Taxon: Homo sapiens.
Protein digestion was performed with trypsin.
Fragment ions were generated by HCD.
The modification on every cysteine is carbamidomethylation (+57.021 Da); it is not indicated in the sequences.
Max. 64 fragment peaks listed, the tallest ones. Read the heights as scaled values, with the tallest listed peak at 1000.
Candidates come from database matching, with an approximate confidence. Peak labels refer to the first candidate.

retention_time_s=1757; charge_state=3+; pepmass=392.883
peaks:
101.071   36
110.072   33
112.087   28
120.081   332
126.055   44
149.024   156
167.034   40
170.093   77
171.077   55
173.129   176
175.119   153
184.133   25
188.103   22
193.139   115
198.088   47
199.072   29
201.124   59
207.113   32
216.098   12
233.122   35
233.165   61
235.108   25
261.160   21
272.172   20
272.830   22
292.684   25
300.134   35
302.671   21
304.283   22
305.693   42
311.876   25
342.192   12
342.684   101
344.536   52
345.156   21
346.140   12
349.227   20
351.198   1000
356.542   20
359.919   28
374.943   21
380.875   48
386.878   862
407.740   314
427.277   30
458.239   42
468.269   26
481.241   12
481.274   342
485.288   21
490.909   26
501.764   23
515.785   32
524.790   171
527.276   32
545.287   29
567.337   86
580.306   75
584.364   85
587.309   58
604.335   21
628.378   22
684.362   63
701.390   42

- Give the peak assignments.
  351.198 (y5²⁺) | 386.878 (p-H2O³⁺) | 481.274 (y7²⁺) | 120.081 (F immonium) | 407.740 (y6²⁺) | 524.790 (y8²⁺) | 175.119 (y1) | 342.684 (y5-NH3²⁺) | 684.362 (y5-NH3) | 233.165 (FL-CO internal) | 587.309 (y4-NH3) | 198.088 (b2-H2O) | 458.239 (b4-H2O) | 701.390 (y5) | 101.071 (a1) | 527.276 (PCLR internal) | 207.113 (SF-CO internal) | 515.785 (y8-H2O²⁺) | 427.277 (y3-NH3) | 199.072 (b2-NH3) | 112.087 (R-NH3 immonium) | 235.108 (SF internal) | 501.764 (b8²⁺) | 188.103 (a2) | 604.335 (y4) | 261.160 (FL internal) | 345.156 (b3-H2O) | 302.671 (y4²⁺) | 346.140 (b3-NH3) | 216.098 (b2)

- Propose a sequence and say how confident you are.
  {"QSFLPCLRR": "99%"}

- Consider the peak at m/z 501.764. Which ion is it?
  The peak at m/z 501.764 is assigned to b8²⁺, which represents the first 8 residues (QSFLPCLR), charge 2+.